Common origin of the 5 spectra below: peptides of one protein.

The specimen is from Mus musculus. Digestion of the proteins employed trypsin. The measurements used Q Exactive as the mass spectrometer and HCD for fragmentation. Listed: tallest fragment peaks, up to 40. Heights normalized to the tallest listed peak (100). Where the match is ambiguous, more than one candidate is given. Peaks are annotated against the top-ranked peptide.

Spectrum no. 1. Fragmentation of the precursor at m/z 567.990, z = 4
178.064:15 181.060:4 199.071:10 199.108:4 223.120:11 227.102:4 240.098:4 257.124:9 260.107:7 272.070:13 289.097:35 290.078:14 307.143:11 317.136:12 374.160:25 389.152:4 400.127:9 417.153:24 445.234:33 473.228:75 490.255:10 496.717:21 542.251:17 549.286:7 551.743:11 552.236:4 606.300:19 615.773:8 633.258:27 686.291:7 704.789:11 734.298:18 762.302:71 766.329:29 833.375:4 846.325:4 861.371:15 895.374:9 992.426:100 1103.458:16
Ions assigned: 307.143 -> y2 +C(cam)K; 549.286 -> y3 +K(gg); 606.300 -> y4 +G; 766.329 -> y5 +C(cam); 895.374 -> y6 +E; 992.426 -> y7 +P; 496.717 -> y7²⁺; 704.789 -> y10²⁺ +C(cam)QQ; 317.136 -> b2 +RC(cam); 374.160 -> b3 +G; 473.228 -> b4 +V; 633.258 -> b5 +C(cam); 762.302 -> b6 +E; 861.371 -> b7 +V; 1103.458 -> y8-NH3; 551.743 -> y8-H2O²⁺; 552.236 -> y8-NH3²⁺; 615.773 -> y9-H2O²⁺; 445.234 -> a4; 833.375 -> a7; 199.108 -> int PE-CO; 227.102 -> int PE; 257.124 -> int QQ; 260.107 -> int VC(cam); 272.070 -> int C(cam)E-H2O; 289.097 -> int C(cam)Q; 290.078 -> int C(cam)E; 417.153 -> int C(cam)QQ; 686.291 -> int PEC(cam)GK(gg); 846.325 -> int PEC(cam)GK(gg)C(cam)
Candidates, best first:
* RC(cam)GVC(cam)EVC(cam)QQPEC(cam)GK(gg)C(cam)K - 0.99

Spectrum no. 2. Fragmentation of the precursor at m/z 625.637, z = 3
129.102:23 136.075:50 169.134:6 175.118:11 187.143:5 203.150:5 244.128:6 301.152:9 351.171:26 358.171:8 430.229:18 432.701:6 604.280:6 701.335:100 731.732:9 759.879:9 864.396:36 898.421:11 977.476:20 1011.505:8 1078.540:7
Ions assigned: 175.118 -> y1 +R; 604.280 -> y4 +EHY; 701.335 -> y5 +P; 351.171 -> y5²⁺; 864.396 -> y6 +Y; 432.701 -> y6²⁺; 977.476 -> y7 +L; 358.171 -> b2 +K(gg)D; 898.421 -> b7; 1011.505 -> b8 +L; 136.075 -> Imm-Y
Candidates, best first:
* K(gg)DPVNETLYPEHYR - 0.99

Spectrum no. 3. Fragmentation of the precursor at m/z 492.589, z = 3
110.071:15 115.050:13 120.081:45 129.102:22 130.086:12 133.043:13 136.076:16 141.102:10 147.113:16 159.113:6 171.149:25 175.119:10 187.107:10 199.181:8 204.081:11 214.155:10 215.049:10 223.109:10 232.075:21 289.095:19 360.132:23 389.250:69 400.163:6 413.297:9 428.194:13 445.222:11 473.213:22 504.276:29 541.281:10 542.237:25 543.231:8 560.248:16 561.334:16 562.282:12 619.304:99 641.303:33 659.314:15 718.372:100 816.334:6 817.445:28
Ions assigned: 147.113 -> y1 +K; 389.250 -> y2 +K(gg); 504.276 -> y3 +D; 619.304 -> y4 +D; 718.372 -> y5 +V; 817.445 -> y6 +V; 232.075 -> b2 +AC(cam); 360.132 -> b3 +Q; 473.213 -> b4 +L; 560.248 -> b5 +S; 659.314 -> b6 +V; 129.102 -> y1-H2O; 130.086 -> y1-NH3; 542.237 -> b5-H2O; 641.303 -> b6-H2O; 204.081 -> a2; 445.222 -> a4; 159.113 -> int SV-CO; 187.107 -> int SV; 289.095 -> int C(cam)Q; 133.043 -> Imm-C(cam)
Candidates, best first:
* AC(cam)QLSVVVDDK(gg)K - 0.99

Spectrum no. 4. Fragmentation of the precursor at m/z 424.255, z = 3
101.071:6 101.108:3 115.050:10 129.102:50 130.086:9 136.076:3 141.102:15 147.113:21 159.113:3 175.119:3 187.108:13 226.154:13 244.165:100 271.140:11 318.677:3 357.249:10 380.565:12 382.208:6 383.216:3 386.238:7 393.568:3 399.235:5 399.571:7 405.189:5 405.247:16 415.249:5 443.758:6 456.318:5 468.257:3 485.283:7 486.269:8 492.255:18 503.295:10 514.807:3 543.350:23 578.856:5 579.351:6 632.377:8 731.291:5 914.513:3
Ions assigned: 147.113 -> y1 +K; 244.165 -> y2 +P; 357.249 -> y3 +I; 456.318 -> y4 +V; 543.350 -> y5 +S; 399.235 -> b4; 486.269 -> b5 +S; 914.513 -> b8 +K(gg)SV; 129.102 -> y1-H2O; 130.086 -> y1-NH3; 226.154 -> y2-H2O; 382.208 -> b4-NH3; 468.257 -> b5-H2O; 101.108 -> a1; 159.113 -> int SV-CO; 187.108 -> int SV; 271.140 -> int AAQ; 101.071 -> Imm-Q
Candidates, best first:
* KAAQSK(gg)SVIPK - 0.99

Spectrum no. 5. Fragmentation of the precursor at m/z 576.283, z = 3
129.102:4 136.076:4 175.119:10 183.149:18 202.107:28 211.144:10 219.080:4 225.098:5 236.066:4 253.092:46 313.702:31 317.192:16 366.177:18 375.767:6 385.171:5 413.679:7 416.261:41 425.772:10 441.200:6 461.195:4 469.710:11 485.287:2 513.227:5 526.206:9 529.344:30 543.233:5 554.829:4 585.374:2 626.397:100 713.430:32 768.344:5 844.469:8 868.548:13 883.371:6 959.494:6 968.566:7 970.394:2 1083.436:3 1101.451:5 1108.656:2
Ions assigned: 175.119 -> y1 +R; 317.192 -> y3 +AA; 416.261 -> y4 +V; 529.344 -> y5 +L; 626.397 -> y6 +P; 313.702 -> y6²⁺; 713.430 -> y7 +S; 844.469 -> y8 +M; 959.494 -> y9 +D; 253.092 -> b2 +DH; 366.177 -> b3 +I; 526.206 -> b4 +C(cam); 768.344 -> b5 +K(gg); 883.371 -> b6 +D; 1101.451 -> b8 +MS; 1083.436 -> b8-H2O; 225.098 -> a2; 183.149 -> int PL-CO; 211.144 -> int PL; 219.080 -> int MS
Candidates, best first:
* DHIC(cam)K(gg)DMSPLVAAR - 0.99

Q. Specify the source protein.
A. DNA (cytosine-5)-methyltransferase 1 (Dnmt1, P13864).